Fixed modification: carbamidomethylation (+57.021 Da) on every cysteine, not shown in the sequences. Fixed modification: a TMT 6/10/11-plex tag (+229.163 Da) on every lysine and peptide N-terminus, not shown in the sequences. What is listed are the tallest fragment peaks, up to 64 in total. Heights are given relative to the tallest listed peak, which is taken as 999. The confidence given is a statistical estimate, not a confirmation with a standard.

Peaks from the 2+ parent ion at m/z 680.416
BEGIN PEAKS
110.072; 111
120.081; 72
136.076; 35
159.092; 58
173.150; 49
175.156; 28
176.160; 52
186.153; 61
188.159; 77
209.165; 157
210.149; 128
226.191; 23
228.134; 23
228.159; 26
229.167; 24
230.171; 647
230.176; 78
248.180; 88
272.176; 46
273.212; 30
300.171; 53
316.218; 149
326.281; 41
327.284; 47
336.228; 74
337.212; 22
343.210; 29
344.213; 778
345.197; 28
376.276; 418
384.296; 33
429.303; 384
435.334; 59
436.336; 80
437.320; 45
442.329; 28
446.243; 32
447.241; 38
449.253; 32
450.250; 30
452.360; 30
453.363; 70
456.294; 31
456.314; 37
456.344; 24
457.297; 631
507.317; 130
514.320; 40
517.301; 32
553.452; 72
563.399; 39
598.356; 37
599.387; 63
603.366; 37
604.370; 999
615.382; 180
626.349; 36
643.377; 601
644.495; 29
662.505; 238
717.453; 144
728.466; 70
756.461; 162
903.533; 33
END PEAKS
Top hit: NIWIPMK
Confidence: very strong, 99%
Lower-ranked matches: -
PTMs: only the fixed ones; Matched intensity: 69%; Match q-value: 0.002; Protein's organism: Homo sapiens; Measured neutral mass: 1358.817 Da; Order not fixed by the main ion series: none
Matched peaks:
y1: 376.276
y2: 507.317
y3: 604.370
y4: 717.453
y5: 903.533
b1: 344.213
b2: 457.297
b3: 643.377
b4: 756.461
b3-NH3: 626.349
a1: 316.218
a2: 429.303
a3: 615.382
a4: 728.466
int. IW-CO: 272.176
int. IW: 300.171
Imm-W: 159.092
tag ion: 230.171

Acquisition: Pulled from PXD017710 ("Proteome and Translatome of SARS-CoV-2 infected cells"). Taxonomy: Homo sapiens. Conditions of this sample: run type: fraction series; material: cells; fraction: 8. Digestion was done with trypsin. Data were collected with HCD fragmentation on Q Exactive HF.